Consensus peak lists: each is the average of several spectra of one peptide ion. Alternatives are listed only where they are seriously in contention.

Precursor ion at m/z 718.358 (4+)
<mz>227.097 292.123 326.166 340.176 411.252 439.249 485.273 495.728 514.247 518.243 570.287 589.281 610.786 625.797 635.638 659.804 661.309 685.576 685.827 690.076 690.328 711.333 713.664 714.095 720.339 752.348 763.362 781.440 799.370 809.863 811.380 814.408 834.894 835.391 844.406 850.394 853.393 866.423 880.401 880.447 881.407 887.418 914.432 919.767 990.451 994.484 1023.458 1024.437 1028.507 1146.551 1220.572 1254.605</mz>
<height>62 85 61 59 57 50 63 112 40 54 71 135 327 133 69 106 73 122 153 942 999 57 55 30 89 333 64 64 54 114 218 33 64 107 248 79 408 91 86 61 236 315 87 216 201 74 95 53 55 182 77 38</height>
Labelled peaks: 690.328 y25++++ isotope; 690.076 y25++++; 853.393 y7; 752.348 y6; 887.418 y24+++; 844.406 y23+++; 811.380 y22+++; 919.767 y25+++; 990.451 y8; 589.281 y5; 809.863 y15++; 495.728 y8++; 835.391 y7-H2O; 659.804 y12++; 914.432 y17-NH3++; 570.287 b10++; 326.166 internal PEV; 340.176 b3; 411.252 a4; 518.243 y4; 439.249 b4; 714.095 precursor-NH3++++
Top hit: LPEVSSRPC(cam)LIDGQTGAVHTYAEVDR (0.90)
Modified residues: carbamidomethylation on C9 | Calculated monoisotopic mass: 2869.4029 Da | Intensity explained: 64% | Bonds covered: 12 of 25 | Order taken from the database: S5-L10, D12-Q14, T15-V18, E23-R26

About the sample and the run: The sample under study is from Zea mays. Fragmentation used: CID.